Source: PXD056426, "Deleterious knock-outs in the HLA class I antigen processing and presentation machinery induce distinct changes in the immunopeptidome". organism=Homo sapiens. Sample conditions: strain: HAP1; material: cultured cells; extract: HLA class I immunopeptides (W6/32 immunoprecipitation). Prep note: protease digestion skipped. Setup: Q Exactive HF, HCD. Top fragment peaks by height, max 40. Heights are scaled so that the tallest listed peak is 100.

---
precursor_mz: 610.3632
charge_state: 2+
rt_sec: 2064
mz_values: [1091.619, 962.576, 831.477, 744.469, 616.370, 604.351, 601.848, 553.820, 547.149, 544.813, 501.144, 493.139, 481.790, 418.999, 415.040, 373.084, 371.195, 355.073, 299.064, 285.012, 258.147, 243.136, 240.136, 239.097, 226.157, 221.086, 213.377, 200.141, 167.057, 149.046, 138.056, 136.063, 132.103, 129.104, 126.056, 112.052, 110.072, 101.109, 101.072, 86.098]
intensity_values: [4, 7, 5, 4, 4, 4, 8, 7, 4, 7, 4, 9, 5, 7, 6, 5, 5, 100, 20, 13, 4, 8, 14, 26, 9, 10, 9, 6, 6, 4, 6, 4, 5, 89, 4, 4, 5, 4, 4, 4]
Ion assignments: 240.136 -> b2-H2O, 601.848 -> p-NH3(2+), 243.136 -> y2-H2O, 544.813 -> b9(2+), 962.576 -> y8, 132.103 -> y1, 371.195 -> y3-H2O, 481.790 -> y8(2+), 86.098 -> immonium L/I, 744.469 -> y6, 101.072 -> immonium Q, 258.147 -> b2, 604.351 -> b5, 1091.619 -> y9, 101.109 -> a1, 616.370 -> y5
Ranking:
* KEFAKKVQEL [0.99]
Chemical formula: C56H94N14O16
Precursor mass error: +12.0 ppm
Matched intensity: 20%
Cleavages seen: 5 of 9
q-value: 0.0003
Organism: Homo sapiens